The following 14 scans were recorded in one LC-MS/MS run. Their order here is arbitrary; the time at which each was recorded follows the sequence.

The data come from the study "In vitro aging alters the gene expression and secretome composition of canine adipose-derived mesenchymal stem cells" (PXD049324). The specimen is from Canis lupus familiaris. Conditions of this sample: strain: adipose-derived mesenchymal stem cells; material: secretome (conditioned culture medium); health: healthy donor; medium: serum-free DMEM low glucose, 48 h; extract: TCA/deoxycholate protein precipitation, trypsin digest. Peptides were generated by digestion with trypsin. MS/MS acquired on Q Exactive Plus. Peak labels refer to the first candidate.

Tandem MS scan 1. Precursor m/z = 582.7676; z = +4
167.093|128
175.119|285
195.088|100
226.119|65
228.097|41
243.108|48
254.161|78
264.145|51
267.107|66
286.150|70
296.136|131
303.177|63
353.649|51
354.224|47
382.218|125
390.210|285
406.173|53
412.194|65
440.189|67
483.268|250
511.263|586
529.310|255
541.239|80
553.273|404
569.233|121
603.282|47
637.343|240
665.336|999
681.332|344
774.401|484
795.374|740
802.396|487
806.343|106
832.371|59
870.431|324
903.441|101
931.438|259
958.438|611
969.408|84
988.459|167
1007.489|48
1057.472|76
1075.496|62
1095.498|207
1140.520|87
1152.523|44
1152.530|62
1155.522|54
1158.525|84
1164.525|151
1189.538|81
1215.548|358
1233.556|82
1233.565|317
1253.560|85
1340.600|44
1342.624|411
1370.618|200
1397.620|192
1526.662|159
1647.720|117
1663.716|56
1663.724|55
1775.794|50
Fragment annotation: 167.09 (internal GH-28) | 175.12 (y1) | 195.09 (internal GH) | 226.12 (internal PGA) | 243.11 (internal NQ) | 254.16 (b2) | 267.11 (internal HE) | 286.15 (y2-17) | 296.14 (internal TGH) | 303.18 (y2) | 354.22 (a4) | 382.22 (b4) | 390.21 (y3) | 406.17 (internal YNQ) | 483.27 (a5) | 511.26 (b5) | 553.27 (y4) | 569.23 (internal YNQY) | 637.34 (a7) | 665.34 (b7) | 681.33 (y5) | 774.40 (a8) | 795.37 (y6) | 802.40 (b8) | 832.37 (y14^2) | 903.44 (a9) | 931.44 (b9) | 958.44 (y7) | 988.46 (b10) | 1057.47 (b11-18) | 1075.50 (b11) | 1095.50 (y8) | 1152.52 (y9) | 1158.53 (b12-18) | 1164.53 (parent^2) | 1215.55 (b13-18) | 1233.57 (b13) | 1253.56 (y10) | 1340.60 (y11) | 1342.62 (a14) | 1370.62 (b14) | 1397.62 (y12) | 1526.66 (y13) | 1647.72 (b16) | 1663.72 (y14) | 1775.79 (b17)
First choice: RPGAEPGHEGSTGHYNQYSQR
Est. probability: 99%
Recorded at 15.1 min

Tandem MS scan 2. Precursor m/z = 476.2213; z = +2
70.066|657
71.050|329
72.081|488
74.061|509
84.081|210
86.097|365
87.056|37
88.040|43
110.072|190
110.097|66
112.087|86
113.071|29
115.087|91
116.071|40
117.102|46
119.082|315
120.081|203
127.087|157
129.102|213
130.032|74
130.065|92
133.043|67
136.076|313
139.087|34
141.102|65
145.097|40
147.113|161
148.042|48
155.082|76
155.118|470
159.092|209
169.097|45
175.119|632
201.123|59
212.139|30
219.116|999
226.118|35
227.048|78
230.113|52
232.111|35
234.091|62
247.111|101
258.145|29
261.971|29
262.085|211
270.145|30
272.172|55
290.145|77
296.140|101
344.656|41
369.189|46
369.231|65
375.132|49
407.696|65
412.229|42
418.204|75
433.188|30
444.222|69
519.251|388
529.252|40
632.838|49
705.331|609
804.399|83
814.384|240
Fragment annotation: 72.08 (imm(V)) | 74.06 (imm(T)) | 88.04 (imm(D)) | 112.09 (imm(R-17)) | 159.09 (imm(W)) | 175.12 (y1) | 219.12 (a2) | 247.11 (b2) | 290.15 (y2) | 344.66 (y5-17^2) | 369.19 (b3-64) | 418.20 (y3) | 433.19 (b3) | 444.22 (parent-64^2) | 519.25 (y4) | 705.33 (y5) | 804.40 (y6)
First choice: M[+15.9949]VWTQDR
Est. probability: 99%
Recorded at 21.0 min

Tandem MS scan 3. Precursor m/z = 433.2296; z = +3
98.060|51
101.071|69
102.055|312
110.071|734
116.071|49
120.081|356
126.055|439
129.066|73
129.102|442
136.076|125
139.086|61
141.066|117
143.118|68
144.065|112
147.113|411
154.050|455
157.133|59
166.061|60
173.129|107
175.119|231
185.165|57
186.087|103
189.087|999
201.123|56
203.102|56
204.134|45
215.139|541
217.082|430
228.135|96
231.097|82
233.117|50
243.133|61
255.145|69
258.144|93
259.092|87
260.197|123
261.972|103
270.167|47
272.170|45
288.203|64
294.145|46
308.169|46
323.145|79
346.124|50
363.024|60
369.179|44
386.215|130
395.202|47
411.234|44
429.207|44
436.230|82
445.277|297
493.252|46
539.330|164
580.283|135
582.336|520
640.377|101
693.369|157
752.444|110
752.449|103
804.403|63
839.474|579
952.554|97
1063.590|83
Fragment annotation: 101.07 (imm(Q)) | 102.06 (imm(E)) | 110.07 (imm(H)) | 129.10 (y1-18) | 147.11 (y1) | 173.13 (internal LS-28) | 186.09 (internal GQ) | 189.09 (a2) | 201.12 (internal LS) | 215.14 (internal EL-28) | 217.08 (b2) | 231.10 (internal EE-28) | 243.13 (internal EL) | 258.14 (internal LSG) | 259.09 (internal EE) | 260.20 (y2) | 308.17 (internal GLH) | 323.15 (internal HGQ) | 346.12 (b3) | 395.20 (internal SGLH) | 411.23 (y8-18^2) | 436.23 (internal LHGQ) | 445.28 (y4) | 582.34 (y5) | 752.44 (y7) | 839.47 (y8) | 952.55 (y9) | 1063.59 (y10-18)
First choice: SEELSGLHGQLK
Est. probability: 99%
Recorded at 25.8 min

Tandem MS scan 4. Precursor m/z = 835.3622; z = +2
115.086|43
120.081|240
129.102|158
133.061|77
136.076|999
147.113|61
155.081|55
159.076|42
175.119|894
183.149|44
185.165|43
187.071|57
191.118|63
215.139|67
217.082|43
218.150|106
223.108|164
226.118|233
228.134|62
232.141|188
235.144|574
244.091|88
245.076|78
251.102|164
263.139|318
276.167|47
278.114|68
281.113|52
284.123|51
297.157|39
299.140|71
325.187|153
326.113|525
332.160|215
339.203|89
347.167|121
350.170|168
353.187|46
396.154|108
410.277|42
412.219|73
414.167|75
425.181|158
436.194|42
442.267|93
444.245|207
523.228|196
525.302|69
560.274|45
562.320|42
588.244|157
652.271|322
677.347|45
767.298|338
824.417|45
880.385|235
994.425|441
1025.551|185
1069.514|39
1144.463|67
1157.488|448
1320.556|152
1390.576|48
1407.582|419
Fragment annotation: 136.08 (imm(Y)) | 175.12 (y1) | 217.08 (internal ES) | 223.11 (internal YS-28) | 228.13 (internal NL) | 235.14 (a2) | 245.08 (internal DE) | 251.10 (internal YS) | 263.14 (b2) | 276.17 (y2) | 278.11 (internal YN) | 332.16 (b3-18) | 350.17 (b3) | 396.15 (internal YSY-18) | 414.17 (internal YSY) | 436.19 (y3) | 523.23 (y4) | 652.27 (y5) | 767.30 (y6) | 880.39 (y7) | 994.43 (y8) | 1157.49 (y9) | 1320.56 (y10) | 1407.58 (y11)
First choice: VYSYYNLDESC[+57.0215]TR
Est. probability: 99%
Recorded at 36.6 min

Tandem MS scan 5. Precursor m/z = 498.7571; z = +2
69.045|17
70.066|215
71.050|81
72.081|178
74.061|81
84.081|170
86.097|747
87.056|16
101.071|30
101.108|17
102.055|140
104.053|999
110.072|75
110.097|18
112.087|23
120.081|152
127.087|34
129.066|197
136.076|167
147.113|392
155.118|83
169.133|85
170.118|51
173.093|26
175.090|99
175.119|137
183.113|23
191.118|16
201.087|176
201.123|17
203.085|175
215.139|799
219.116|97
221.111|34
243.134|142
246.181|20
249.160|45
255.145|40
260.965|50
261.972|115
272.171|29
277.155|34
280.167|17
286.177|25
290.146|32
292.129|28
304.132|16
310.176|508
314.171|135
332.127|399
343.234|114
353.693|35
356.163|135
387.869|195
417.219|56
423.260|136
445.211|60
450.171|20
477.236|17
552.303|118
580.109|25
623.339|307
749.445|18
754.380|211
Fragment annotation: 84.08 (imm(K-17)) | 86.10 (imm(L/I)) | 101.11 (imm(K)) | 102.06 (a1) | 104.05 (imm(M)) | 136.08 (imm(Y)) | 147.11 (y1) | 173.09 (internal AE-28) | 175.09 (internal MA-28) | 201.09 (internal AE) | 203.09 (internal MA) | 215.14 (a2) | 243.13 (b2) | 249.16 (internal IY-28) | 277.16 (internal IY) | 310.18 (y2) | 314.17 (internal AEI) | 332.13 (internal MAE) | 356.16 (b3-18) | 417.22 (a4) | 423.26 (y3) | 445.21 (b4) | 477.24 (internal AEIY) | 552.30 (y4) | 623.34 (y5) | 754.38 (y6)
First choice: EIMAEIYK
Est. probability: 99%
Recorded at 36.4 min

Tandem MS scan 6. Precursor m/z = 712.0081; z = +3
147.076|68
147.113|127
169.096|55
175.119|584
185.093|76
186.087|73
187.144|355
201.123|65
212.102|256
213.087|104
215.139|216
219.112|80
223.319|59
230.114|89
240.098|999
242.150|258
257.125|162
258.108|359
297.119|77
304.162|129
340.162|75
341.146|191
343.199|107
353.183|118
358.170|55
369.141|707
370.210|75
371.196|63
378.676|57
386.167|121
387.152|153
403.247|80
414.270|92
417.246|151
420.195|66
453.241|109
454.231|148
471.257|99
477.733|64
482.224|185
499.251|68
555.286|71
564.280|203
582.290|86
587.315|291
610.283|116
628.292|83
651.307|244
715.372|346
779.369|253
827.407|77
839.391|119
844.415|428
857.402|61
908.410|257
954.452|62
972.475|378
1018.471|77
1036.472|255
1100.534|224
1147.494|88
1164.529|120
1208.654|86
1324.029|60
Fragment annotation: 175.12 (y1) | 187.14 (internal TL-28) | 215.14 (internal TL) | 230.11 (a2) | 240.10 (b2-18) | 242.15 (internal LQ) | 257.13 (internal QQ) | 258.11 (b2) | 304.16 (y2) | 340.16 (internal QQT-18) | 343.20 (internal QTL) | 358.17 (internal QQT) | 369.14 (b3-18) | 370.21 (internal LQQ) | 386.17 (internal QQE) | 387.15 (b3) | 417.25 (y3) | 471.26 (internal LQQT) | 482.22 (b4-18) | 499.25 (internal QELQ) | 564.28 (y4) | 587.32 (y5-64) | 610.28 (b5-18) | 628.29 (b5) | 651.31 (y5) | 715.37 (y6-64) | 779.37 (y6) | 839.39 (b7-18) | 844.42 (y7-64) | 857.40 (b7) | 908.41 (y7) | 972.48 (y8-64) | 1036.47 (y8) | 1100.53 (y9-64) | 1147.49 (y9-17) | 1164.53 (y9)
First choice: EQELQQTLQQEQSM[+15.9949]LER
Est. probability: 99%
Recorded at 43.2 min

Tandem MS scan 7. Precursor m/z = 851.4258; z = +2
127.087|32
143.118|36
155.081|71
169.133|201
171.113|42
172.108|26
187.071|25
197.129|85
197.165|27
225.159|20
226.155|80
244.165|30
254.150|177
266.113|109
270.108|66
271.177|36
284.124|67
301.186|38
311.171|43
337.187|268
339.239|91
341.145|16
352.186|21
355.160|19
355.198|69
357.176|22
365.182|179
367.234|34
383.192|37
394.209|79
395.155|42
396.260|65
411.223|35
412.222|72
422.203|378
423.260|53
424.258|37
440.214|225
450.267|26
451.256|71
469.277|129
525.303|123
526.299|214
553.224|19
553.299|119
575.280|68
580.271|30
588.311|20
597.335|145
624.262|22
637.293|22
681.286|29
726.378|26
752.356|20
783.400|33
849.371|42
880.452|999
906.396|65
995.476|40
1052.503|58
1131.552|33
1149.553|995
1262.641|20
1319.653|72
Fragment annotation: 127.09 (internal GP-28) | 143.12 (internal GI-28) | 155.08 (internal GP) | 169.13 (internal PV-28) | 171.11 (internal GI) | 187.07 (b2) | 197.13 (internal PV) | 226.16 (y2-18) | 244.17 (y2) | 254.15 (internal GPV) | 266.11 (b3-18) | 270.11 (internal PGD) | 284.12 (b3) | 301.19 (y3) | 311.17 (internal GPVG) | 355.16 (internal PGEA) | 355.20 (y4-17) | 365.18 (b4-18) | 367.23 (internal PVGI) | 383.19 (b4) | 412.22 (a5) | 422.20 (b5-18) | 440.21 (b5) | 469.28 (y5) | 525.30 (a6) | 526.30 (y6) | 553.22 (internal PGDPGE) | 553.30 (b6) | 575.28 (y13^2) | 597.34 (y7) | 726.38 (y8) | 783.40 (y9) | 880.45 (y10) | 995.48 (y11) | 1052.50 (y12) | 1131.55 (y13-18) | 1149.55 (y13) | 1262.64 (y14) | 1319.65 (y15)
First choice: EGPVGIPGDPGEAGPAGPK
Est. probability: 99%
Recorded at 34.2 min

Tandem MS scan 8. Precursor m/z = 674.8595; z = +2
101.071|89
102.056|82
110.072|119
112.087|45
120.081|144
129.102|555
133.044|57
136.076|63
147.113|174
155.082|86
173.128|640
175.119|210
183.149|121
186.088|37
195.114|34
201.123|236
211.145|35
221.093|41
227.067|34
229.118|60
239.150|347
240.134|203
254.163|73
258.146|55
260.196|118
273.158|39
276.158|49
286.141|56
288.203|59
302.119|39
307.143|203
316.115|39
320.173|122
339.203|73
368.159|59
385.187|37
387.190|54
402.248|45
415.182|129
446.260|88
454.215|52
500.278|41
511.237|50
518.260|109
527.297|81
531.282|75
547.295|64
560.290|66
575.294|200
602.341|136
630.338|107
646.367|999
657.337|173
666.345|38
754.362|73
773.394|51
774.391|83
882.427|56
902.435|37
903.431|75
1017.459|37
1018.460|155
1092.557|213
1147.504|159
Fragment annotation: 101.07 (a1) | 102.06 (imm(E)) | 120.08 (imm(F)) | 129.10 (y1-18) | 147.11 (y1) | 239.15 (b2-18) | 240.13 (b2-17) | 258.15 (y2-18) | 276.16 (y2) | 387.19 (y3-18) | 666.35 (parent-17^2) | 754.36 (y6) | 882.43 (y7) | 1092.56 (y9)
First choice: QKPIQTFTEEK
Est. probability: 99%
Recorded at 22.5 min

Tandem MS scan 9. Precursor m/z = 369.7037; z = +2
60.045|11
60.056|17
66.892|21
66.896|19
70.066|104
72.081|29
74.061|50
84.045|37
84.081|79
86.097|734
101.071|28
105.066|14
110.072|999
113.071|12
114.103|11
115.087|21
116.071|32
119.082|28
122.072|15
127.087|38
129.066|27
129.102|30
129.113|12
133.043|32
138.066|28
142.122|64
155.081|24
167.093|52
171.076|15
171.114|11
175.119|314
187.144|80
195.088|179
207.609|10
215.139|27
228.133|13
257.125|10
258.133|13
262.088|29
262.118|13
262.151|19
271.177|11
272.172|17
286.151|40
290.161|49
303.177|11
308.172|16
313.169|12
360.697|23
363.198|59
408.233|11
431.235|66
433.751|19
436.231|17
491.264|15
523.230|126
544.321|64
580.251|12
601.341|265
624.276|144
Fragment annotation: 84.05 (imm(Q-17)) | 86.10 (imm(L/I)) | 101.07 (imm(Q)) | 110.07 (imm(H)) | 129.07 (internal GA) | 129.11 (imm(R)) | 167.09 (a2) | 171.11 (internal GL) | 175.12 (y1) | 195.09 (b2) | 207.61 (y4-17^2) | 228.13 (internal GLG) | 257.13 (internal GAQ) | 286.15 (y2-17) | 290.16 (b3-18) | 303.18 (y2) | 308.17 (b3) | 360.70 (parent-18^2) | 408.23 (a5) | 431.24 (y4) | 436.23 (b5) | 544.32 (y5) | 601.34 (y6)
First choice: HGLGAQR
Est. probability: 98%
Recorded at 12.1 min

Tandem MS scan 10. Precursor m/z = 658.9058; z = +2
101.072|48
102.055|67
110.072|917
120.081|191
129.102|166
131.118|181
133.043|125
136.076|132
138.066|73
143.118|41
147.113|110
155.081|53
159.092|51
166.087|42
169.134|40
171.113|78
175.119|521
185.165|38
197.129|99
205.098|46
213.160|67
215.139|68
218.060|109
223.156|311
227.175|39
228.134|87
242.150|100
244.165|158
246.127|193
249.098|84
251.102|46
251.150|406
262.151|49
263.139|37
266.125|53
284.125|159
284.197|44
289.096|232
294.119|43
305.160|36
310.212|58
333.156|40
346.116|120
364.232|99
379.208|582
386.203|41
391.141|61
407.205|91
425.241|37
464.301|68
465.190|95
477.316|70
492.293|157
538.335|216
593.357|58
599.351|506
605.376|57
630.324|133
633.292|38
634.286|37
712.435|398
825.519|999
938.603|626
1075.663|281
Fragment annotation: 101.07 (imm(Q)) | 110.07 (imm(H)) | 169.13 (internal PV-28) | 175.12 (y1) | 185.17 (internal VL-28) | 197.13 (internal PV) | 213.16 (internal VL) | 223.16 (internal HL-28) | 227.18 (internal LI) | 242.15 (b2) | 251.15 (internal HL) | 266.13 (internal QH) | 310.21 (internal LPV) | 364.23 (internal HLI) | 379.21 (b3) | 386.20 (y3-17) | 425.24 (internal PVLD) | 464.30 (a4) | 477.32 (internal HLIL) | 492.29 (b4) | 538.34 (y9^2) | 593.36 (y10-18^2) | 599.35 (y5) | 605.38 (b5) | 712.44 (y6) | 825.52 (y7) | 938.60 (y8) | 1075.66 (y9)
First choice: LQHLILPVLDR
Est. probability: 99%
Recorded at 46.1 min

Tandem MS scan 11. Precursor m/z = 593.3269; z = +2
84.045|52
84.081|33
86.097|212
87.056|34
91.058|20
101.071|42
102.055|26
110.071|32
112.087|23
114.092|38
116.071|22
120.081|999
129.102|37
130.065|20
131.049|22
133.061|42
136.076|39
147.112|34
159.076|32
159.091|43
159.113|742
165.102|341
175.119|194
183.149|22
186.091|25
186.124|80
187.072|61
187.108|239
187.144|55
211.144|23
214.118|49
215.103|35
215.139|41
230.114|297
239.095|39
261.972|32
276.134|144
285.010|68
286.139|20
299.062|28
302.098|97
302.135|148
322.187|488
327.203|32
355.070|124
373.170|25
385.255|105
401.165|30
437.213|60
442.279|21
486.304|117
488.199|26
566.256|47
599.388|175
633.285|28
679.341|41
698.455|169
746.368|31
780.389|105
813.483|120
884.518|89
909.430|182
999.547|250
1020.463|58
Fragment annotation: 86.10 (imm(L/I)) | 112.09 (imm(R-17)) | 159.11 (a2) | 175.12 (y1) | 187.11 (b2) | 286.14 (internal VDA) | 302.10 (internal DAD) | 302.14 (b3) | 373.17 (b4) | 385.26 (y3) | 401.17 (internal VDAD) | 486.30 (y4) | 488.20 (b5) | 599.39 (y5) | 698.46 (y6) | 813.48 (y7) | 884.52 (y8) | 999.55 (y9)
First choice: SVDADVLTPIR
Est. probability: 99%
Recorded at 39.7 min

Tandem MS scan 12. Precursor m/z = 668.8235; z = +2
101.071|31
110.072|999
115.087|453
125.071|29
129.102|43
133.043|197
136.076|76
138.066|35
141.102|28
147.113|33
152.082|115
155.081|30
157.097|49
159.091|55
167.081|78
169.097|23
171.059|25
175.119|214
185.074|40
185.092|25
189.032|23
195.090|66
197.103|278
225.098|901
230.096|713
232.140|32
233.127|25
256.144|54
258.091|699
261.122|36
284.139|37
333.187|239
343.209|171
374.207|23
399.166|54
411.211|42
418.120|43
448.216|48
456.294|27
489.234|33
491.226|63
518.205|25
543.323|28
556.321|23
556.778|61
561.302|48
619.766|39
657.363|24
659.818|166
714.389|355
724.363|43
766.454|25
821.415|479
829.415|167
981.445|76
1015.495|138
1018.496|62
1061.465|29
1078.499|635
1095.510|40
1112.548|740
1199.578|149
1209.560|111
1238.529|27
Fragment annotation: 110.07 (imm(H)) | 141.10 (internal PA-28) | 157.10 (internal SP-28) | 159.09 (imm(W)) | 167.08 (internal SP-18) | 169.10 (internal PA) | 175.12 (y1) | 185.09 (internal SP) | 197.10 (a2) | 225.10 (b2) | 256.14 (internal PW-28) | 284.14 (internal PW) | 343.21 (y3) | 399.17 (internal PWD) | 456.29 (y4) | 543.32 (y5) | 556.78 (y10^2) | 657.36 (y6) | 659.82 (parent-18^2) | 714.39 (y7) | 829.42 (y8) | 1015.50 (y9) | 1112.55 (y10) | 1199.58 (y11)
First choice: HSPWDGNSIPAR
Est. probability: 99%
Recorded at 27.8 min

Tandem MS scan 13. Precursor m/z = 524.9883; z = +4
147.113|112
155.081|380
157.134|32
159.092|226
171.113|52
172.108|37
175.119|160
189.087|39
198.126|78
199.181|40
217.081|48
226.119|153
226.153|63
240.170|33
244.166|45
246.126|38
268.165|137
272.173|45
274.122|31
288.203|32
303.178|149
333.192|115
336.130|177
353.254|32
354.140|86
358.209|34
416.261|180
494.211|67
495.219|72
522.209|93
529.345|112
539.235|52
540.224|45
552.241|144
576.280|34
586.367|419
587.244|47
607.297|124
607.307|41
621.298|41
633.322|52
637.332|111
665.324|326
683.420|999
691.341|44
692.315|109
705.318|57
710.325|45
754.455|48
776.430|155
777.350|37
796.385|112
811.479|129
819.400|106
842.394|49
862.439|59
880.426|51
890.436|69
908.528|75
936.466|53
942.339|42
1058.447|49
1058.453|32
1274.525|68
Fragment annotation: 147.11 (y1) | 159.09 (imm(W)) | 189.09 (a2) | 217.08 (b2) | 333.19 (y2) | 336.13 (b3-18) | 354.14 (b3) | 522.21 (b4-18) | 540.22 (b4) | 576.28 (y4) | 587.24 (y9^2) | 692.32 (b6-18) | 705.32 (y5) | 710.33 (b6) | 1058.45 (y8) | 1274.53 (y10)
First choice: ESHWIGLTDSEHENEWK
Est. probability: 99%
Recorded at 37.1 min

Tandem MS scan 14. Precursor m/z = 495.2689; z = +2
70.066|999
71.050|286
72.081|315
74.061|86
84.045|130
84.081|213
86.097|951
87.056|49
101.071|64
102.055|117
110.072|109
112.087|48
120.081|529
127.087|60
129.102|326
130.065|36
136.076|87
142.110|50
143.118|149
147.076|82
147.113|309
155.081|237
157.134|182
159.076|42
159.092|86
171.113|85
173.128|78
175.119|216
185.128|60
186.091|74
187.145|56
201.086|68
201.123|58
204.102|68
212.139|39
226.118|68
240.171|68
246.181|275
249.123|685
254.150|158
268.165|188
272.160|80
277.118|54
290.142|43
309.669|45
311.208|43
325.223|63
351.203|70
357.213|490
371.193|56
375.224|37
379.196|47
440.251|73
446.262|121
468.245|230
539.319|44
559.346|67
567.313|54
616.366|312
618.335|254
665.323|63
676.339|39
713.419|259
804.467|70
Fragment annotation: 70.07 (imm(P)) | 72.08 (imm(V)) | 84.05 (imm(E-18)) | 84.08 (imm(K-17)) | 86.10 (imm(L/I)) | 102.06 (a1) | 120.08 (imm(F)) | 127.09 (internal PG-28) | 129.10 (y1-18) | 143.12 (internal GL-28) | 147.11 (y1) | 155.08 (internal PG) | 157.13 (internal LA-28) | 171.11 (internal GL) | 185.13 (internal LA) | 201.09 (internal AE) | 246.18 (y2) | 249.12 (a2) | 268.17 (internal PGL) | 277.12 (b2) | 357.21 (y7^2) | 371.19 (internal GLAE) | 375.22 (y3) | 446.26 (y4) | 468.25 (internal PGLAE) | 559.35 (y5) | 567.31 (internal PGLAEV) | 616.37 (y6) | 713.42 (y7)
First choice: EFPGLAEVK
Est. probability: 99%
Recorded at 40.4 min